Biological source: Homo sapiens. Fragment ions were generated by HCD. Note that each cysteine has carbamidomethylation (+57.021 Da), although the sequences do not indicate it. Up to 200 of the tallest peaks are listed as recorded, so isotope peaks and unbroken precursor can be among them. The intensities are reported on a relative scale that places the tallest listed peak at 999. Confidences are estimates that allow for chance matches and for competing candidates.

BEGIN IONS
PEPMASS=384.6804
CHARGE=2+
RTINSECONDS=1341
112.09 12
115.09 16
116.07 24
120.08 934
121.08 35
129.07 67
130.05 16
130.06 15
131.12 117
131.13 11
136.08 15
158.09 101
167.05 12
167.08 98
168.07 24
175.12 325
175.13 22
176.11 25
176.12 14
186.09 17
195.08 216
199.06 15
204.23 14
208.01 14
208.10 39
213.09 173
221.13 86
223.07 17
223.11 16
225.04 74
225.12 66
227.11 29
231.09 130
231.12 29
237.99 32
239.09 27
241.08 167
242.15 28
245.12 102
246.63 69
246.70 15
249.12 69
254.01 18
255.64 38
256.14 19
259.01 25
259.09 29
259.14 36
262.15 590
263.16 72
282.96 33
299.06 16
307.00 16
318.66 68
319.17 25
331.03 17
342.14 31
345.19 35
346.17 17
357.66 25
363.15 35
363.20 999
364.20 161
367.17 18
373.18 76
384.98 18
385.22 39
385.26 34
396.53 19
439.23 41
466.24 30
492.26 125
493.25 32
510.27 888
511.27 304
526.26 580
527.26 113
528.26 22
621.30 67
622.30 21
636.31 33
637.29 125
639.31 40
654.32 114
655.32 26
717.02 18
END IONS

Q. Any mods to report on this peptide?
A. Negative.

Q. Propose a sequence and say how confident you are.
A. EEFTSR (0.99)

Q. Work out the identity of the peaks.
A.
112.09 → R-NH3 immonium
120.08 → F immonium
121.08 → F immonium iso1
158.09 → y1-NH3
175.12 → y1
176.12 → y1 iso1
221.13 → int(FT-CO)
231.09 → a2
241.08 → b2-H2O
245.12 → y2-NH3
246.63 → y4-H2O^2
249.12 → int(FT)
255.64 → y4^2
256.14 → y4^2 iso1
259.09 → b2
262.15 → y2
263.16 → y2 iso1
345.19 → y3-H2O
346.17 → y3-NH3
363.20 → y3
364.20 → y3 iso1
492.26 → y4-H2O
510.27 → y4
511.27 → y4 iso1
621.30 → y5-H2O
622.30 → y5-H2O iso1
639.31 → y5